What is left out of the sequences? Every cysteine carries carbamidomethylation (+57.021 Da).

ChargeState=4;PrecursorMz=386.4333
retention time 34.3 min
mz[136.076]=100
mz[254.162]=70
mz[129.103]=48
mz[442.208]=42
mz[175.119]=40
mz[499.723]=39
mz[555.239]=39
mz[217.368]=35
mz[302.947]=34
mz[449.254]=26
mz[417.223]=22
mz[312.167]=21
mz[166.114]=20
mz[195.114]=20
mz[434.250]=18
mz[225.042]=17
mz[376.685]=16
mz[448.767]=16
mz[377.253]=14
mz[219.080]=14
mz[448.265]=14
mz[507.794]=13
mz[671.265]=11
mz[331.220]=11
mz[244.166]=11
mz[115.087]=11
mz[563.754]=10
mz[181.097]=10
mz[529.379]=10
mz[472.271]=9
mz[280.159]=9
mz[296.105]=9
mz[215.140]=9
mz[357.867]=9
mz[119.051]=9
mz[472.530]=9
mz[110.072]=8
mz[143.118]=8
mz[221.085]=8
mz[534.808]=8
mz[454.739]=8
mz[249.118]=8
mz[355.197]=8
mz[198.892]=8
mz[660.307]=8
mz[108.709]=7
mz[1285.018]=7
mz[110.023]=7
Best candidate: RPYQDMEYERR - high
Error: -0.3 ppm
Backbone bonds with an ion: 8 of 10
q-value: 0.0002
Protein: Isoform 5 of RNA-binding protein 10 (RBM10, P98175-5)
Organism: Homo sapiens
Observed mass: 1541.704 Da
Order not fixed by the main ion series: R1-P2, Y8-E9
Assignments:
ion	m/z
y1 +R	175.119
y2 +R	331.220
y2++	166.114
y4++ +YE	312.167
y5++ +E	376.685
y6++ +M	442.208
y7++ +D	499.723
y8++ +Q	563.754
b2 +RP	254.162
b3 +Y	417.223
b5 +QD	660.307
y8-NH3++	555.239
imm. Y	136.076

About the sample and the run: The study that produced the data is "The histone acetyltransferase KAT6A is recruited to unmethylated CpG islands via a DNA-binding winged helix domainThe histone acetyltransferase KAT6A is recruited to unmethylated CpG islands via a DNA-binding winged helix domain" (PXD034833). Biological source: Homo sapiens. Recorded for this sample: strain: HEK293; material: cells; extract: FLAG immunoprecipitation. The protease here was trypsin. Fragmentation was carried out by HCD, with Q Exactive HF as the instrument.